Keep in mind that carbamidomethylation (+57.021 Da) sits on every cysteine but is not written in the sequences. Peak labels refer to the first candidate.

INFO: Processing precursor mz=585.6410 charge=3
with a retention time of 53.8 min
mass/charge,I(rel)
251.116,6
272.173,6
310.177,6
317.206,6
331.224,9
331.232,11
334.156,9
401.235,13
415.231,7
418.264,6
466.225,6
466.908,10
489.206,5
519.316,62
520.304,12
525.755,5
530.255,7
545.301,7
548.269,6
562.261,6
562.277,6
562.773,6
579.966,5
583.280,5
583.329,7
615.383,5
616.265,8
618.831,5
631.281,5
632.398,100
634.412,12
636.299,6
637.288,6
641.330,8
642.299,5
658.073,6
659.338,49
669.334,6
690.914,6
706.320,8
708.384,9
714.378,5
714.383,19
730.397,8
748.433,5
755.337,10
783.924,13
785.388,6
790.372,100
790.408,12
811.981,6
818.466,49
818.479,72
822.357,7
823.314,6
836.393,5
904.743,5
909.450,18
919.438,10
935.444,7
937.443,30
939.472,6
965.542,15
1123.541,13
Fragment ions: 331.232 = y3 | 334.156 = internal-FW | 401.235 = y4-NH3 | 418.264 = y4 | 519.316 = y5 | 545.301 = b5 | 562.261 = b9++ | 579.966 = p-NH3+++ | 615.383 = y6-NH3 | 632.398 = y6 | 641.330 = b6-H2O | 642.299 = b6-NH3 | 659.338 = b6 | 669.334 = b11++ | 783.924 = y13++ | 790.372 = b7 | 818.479 = y7 | 909.450 = a8 | 919.438 = b8-H2O | 937.443 = b8 | 965.542 = y8 | 1123.541 = b9
Assignment: TSLKDNMFWLTSIAK - confident
Mods: none
Molecular formula: C80H127N19O23S
Calculated mass: 1753.9073 Da
Error: -3.5 ppm
Explained intensity: 62%
Backbone bonds with an ion: 9 of 14
Measured neutral mass: 1753.901 Da
Order not fixed by the main ion series: T1-S2, L3-D5, I13-K15

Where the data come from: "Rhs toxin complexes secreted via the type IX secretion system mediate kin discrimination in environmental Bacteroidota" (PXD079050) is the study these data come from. The sample was sourced from Chryseobacterium nematophagum. Sample details: material: culture supernatant (secreted proteins); time: overnight culture; extract: TCA precipitation. The protein sample was treated with trypsin for digestion. Measurements were performed with timsTOF HT as the instrument.